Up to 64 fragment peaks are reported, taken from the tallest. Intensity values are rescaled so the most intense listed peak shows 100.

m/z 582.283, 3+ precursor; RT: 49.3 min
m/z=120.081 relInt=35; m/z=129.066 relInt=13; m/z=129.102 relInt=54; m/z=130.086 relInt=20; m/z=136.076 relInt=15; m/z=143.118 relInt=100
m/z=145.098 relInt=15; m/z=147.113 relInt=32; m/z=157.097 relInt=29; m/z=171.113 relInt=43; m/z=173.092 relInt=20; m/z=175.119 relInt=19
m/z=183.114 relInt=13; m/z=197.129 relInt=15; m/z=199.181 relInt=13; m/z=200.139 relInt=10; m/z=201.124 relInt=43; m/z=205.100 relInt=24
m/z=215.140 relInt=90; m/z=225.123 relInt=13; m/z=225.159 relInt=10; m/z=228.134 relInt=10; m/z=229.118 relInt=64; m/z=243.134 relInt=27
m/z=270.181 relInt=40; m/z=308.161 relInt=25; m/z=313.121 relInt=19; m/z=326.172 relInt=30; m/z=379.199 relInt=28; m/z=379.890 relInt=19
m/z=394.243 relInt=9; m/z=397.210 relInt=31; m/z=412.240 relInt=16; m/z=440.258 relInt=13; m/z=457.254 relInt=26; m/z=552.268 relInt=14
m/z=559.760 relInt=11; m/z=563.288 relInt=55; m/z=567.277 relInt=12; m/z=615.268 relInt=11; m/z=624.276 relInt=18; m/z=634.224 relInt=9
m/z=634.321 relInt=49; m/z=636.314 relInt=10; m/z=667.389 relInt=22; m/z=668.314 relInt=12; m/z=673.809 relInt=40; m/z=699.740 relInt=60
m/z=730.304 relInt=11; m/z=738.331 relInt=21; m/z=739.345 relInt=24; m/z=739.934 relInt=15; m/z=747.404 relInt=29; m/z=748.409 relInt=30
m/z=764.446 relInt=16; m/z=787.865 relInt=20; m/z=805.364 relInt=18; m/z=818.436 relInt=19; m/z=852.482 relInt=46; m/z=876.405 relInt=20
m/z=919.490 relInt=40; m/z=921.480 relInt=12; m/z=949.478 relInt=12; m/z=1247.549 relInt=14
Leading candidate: GIVEVENQAHC(+57.02)DFVK
Estimated confidence: 99%
Alternatives: -
Elemental formula: C75H117N21O25S | Monoisotopic mass: 1743.8250 Da | Bonds covered: 10 of 14 | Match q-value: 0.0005
Fragment annotation: 147.113 y(1)+, 197.129 y(3)++, 668.314 y(5)+, 805.364 y(6)+, 876.405 y(7)+, 559.760 y(9)++, 1247.549 y(10)+, 624.276 y(10)++, 673.809 y(11)++, 738.331 y(12)++, 787.865 y(13)++, 171.113 b(2)+, 270.181 b(3)+, 129.102 y(1)-H2O+, 130.086 y(1)-NH3+, 615.268 y(10)-H2O++, 143.118 a(2)+, 120.081 F immonium

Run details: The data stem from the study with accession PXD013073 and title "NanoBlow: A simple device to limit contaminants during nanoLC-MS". Organism: Mus musculus. Sample details: material: brain tryptic digest; dose: 100 ng peptide injected. The proteins had been digested by trypsin. Fragmentation by HCD; spectra measured on Q Exactive.